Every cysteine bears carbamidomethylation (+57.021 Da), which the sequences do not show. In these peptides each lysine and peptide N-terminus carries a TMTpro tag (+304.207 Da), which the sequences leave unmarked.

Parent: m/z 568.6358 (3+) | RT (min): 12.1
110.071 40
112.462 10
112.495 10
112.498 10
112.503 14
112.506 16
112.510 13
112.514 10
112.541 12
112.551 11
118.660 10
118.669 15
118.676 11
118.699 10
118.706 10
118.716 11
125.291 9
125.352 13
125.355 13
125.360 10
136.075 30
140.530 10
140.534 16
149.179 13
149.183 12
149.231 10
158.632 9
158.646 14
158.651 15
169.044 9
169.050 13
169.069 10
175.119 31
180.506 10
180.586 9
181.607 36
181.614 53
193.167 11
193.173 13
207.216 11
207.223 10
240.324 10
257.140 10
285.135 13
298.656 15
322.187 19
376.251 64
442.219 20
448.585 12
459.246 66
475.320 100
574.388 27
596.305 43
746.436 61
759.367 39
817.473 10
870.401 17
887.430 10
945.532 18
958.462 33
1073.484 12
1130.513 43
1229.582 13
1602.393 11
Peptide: AVVGDAQYHHFR - 0.99
Theoretical neutral mass: 1702.8864 Da
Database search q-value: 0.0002
Source protein: Galectin-7 (LGALS7, P47929)
Protein positions: 100-111
Taxon: Homo sapiens
Ion assignments: 175.119 y1, 322.187 y2, 459.246 y3, 596.305 y4, 298.656 y4^2, 759.367 y5, 887.430 y6, 958.462 y7, 1073.484 y8, 1130.513 y9, 1229.582 y10, 376.251 b1, 475.320 b2, 574.388 b3, 746.436 b5, 817.473 b6, 945.532 b7, 442.219 y3-17, 870.401 y6-17, 257.140 internal-HF-28, 285.135 internal-HF, 110.071 imm H, 136.075 imm Y

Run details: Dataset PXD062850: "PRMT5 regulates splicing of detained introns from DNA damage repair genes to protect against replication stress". Sample origin: Homo sapiens. Experimental condition: material: Merkel cell carcinoma cells. Digestion: trypsin. Instrument used: Orbitrap Eclipse. Fragmentation used: HCD.